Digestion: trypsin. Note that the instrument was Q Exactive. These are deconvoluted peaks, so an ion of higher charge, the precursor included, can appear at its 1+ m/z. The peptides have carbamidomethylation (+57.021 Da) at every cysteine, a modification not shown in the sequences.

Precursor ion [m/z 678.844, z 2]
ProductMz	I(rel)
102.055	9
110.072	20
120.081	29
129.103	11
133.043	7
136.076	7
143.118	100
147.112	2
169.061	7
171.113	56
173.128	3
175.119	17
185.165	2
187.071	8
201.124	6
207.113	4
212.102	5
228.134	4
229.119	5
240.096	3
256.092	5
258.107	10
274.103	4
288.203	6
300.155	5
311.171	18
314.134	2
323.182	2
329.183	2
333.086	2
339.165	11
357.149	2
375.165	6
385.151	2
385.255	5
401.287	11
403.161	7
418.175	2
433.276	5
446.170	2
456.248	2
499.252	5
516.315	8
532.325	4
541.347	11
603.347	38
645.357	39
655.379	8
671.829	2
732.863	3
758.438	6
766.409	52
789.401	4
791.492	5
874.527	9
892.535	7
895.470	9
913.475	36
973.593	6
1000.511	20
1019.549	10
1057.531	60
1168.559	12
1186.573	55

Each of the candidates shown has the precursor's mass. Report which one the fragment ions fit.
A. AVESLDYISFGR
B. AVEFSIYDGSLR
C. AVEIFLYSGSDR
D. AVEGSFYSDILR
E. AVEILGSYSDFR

Selected: D, AVEGSFYSDILR. Totals of matched b and y ions: 5 for A, 6 for B, 5 for C, 12 for D and 5 for E.

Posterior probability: 99%
Peak labels: immonium E = 102.055, immonium F = 120.081, immonium Y = 136.076, a2 = 143.118, int EG-H2O = 169.061, b2 = 171.113, y1 = 175.119, int EG = 187.071, int VE-CO = 201.124, int VE = 229.119, int EGS-H2O = 256.092, int EGS = 274.103, y2 = 288.203, b3 = 300.155, b4-H2O = 339.165, y3 = 401.287, y4 = 516.315, y5 = 603.347, y6 = 766.409, y7-H2O = 895.470, y7 = 913.475, y8 = 1000.511, y9 = 1057.531, y10-H2O = 1168.559, y10 = 1186.573